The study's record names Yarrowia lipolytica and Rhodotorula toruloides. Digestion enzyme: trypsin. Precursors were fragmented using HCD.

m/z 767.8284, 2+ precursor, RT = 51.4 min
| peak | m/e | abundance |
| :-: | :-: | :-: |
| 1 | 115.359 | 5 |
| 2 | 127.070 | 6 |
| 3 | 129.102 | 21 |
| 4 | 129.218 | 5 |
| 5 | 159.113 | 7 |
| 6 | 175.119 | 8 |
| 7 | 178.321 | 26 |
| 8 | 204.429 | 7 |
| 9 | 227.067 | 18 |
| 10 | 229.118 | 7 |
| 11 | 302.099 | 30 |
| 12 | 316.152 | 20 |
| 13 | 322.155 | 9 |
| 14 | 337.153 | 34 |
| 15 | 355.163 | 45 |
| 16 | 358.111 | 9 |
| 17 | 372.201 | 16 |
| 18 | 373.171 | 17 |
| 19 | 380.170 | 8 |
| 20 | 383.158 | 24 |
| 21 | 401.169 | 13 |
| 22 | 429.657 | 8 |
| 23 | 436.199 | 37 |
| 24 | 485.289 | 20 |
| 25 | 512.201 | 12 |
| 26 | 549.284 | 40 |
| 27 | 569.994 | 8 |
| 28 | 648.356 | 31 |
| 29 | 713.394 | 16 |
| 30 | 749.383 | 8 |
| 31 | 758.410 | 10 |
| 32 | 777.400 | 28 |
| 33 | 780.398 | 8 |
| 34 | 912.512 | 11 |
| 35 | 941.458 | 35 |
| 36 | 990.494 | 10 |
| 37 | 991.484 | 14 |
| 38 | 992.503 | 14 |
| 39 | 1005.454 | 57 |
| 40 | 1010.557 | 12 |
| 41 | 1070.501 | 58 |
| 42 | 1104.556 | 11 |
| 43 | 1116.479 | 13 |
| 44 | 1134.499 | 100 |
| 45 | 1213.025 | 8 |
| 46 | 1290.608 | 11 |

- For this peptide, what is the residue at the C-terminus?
  Arginine (R).

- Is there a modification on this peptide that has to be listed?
  Affirmative: N-ethylmaleimide on C6 and oxidation on M11.

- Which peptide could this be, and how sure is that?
  EDGVEC[Nethylmaleimide]EVINM[Oxidation]R
Confidence in the match: 99%
Alternative assignments: none in contention

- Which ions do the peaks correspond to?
  175.119 is y1; 227.067 is b2-H2O; 229.118 is internal-VE; 302.099 is b3; 322.155 is y2; 358.111 is internal-EC[Nethylmaleimide]; 372.201 is y3-CH4SO; 373.171 is a4; 383.158 is b4-H2O; 401.169 is b4; 436.199 is y3; 485.289 is y4-CH4SO; 512.201 is b5-H2O; 549.284 is y4; 648.356 is y5; 713.394 is y6-CH4SO; 777.400 is y6; 941.458 is y7-CH4SO; 1005.454 is y7; 1070.501 is y8-CH4SO; 1116.479 is y8-H2O; 1134.499 is y8

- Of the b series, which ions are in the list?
  b3 and b4.

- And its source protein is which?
  Pyruvate dehydrogenase E1 component subunit beta (RHTO0S_02e11936g, A0A061AJ92, Rhodotorula toruloides), residues 302 to 313; the same sequence is also encoded elsewhere (other genes: 3).